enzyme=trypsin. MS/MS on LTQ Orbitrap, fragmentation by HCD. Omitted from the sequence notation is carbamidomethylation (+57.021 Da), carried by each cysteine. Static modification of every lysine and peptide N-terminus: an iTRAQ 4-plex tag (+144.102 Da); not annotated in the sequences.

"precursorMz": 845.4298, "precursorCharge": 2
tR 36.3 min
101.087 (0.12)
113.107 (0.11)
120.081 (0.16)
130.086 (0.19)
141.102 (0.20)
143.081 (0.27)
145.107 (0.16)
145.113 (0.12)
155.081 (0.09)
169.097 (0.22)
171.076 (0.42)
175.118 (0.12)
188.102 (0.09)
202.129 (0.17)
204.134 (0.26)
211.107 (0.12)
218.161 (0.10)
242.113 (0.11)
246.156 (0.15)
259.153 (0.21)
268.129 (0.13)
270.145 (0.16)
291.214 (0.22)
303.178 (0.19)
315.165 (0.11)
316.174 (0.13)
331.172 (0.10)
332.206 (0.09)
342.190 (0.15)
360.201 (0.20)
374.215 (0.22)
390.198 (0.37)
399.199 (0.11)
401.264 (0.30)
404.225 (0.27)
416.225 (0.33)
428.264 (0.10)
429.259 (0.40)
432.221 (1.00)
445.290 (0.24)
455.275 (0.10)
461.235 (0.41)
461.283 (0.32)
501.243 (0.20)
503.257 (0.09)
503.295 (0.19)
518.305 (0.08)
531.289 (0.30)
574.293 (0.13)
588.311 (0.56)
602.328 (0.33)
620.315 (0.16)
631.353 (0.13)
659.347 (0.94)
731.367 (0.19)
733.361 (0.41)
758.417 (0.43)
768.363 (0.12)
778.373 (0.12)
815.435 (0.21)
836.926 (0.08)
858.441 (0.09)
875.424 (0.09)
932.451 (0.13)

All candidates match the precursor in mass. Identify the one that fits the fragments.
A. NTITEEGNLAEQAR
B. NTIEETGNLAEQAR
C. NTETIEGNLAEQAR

The answer is B, NTIEETGNLAEQAR.

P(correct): 0.99
Labelled peaks:
- 175.118: y(1)
- 246.156: y(2)
- 259.153: b(1)
- 332.206: a(2)
- 342.190: b(2)-H2O
- 360.201: b(2)
- 374.215: y(3)
- 445.290: a(3)
- 455.275: b(3)-H2O
- 503.257: y(4)
- 574.293: y(5)
- 602.328: b(4)
- 731.367: b(5)
- 836.926: precursor-NH3++
- 858.441: y(8)